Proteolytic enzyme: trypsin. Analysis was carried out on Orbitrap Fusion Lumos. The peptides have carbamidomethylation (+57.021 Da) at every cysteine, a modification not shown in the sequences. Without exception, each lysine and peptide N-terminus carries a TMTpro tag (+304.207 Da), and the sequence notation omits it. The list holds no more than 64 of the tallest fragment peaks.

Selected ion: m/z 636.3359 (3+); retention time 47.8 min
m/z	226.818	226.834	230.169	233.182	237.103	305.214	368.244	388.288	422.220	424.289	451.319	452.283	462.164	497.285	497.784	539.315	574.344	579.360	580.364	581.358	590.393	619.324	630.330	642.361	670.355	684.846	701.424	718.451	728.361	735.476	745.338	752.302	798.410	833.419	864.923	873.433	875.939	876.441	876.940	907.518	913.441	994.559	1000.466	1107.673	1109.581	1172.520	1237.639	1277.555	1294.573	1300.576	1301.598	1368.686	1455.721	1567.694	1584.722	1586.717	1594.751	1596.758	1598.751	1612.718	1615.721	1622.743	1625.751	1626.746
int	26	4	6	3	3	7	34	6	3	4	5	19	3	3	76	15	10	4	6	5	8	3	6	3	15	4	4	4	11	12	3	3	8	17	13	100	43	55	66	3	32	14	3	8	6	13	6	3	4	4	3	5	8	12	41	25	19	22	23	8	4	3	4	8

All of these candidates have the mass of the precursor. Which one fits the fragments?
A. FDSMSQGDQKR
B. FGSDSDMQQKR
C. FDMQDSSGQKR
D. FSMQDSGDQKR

Final answer: D, FSMQDSGDQKR. Matched fragment ions of the b and y series: 9 for A, 10 for B, 7 for C and 20 for D.

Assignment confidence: near certain, 99%
Fragment assignments: 305.214 = whole tag, 368.244 = y3²⁺, 424.289 = a1, 452.283 = b1, 462.164 = int(SMQD), 497.784 = y6²⁺, 539.315 = b2, 590.393 = y2-NH3, 619.324 = y8²⁺, 630.330 = p-H2O³⁺, 642.361 = a3, 670.355 = b3, 684.846 = y9²⁺, 718.451 = y3-NH3, 728.361 = y10²⁺, 735.476 = y3, 798.410 = b4, 907.518 = y5, 913.441 = b5, 994.559 = y6, 1000.466 = b6, 1109.581 = y7, 1172.520 = b8, 1237.639 = y8, 1300.576 = b9, 1368.686 = y9, 1455.721 = y10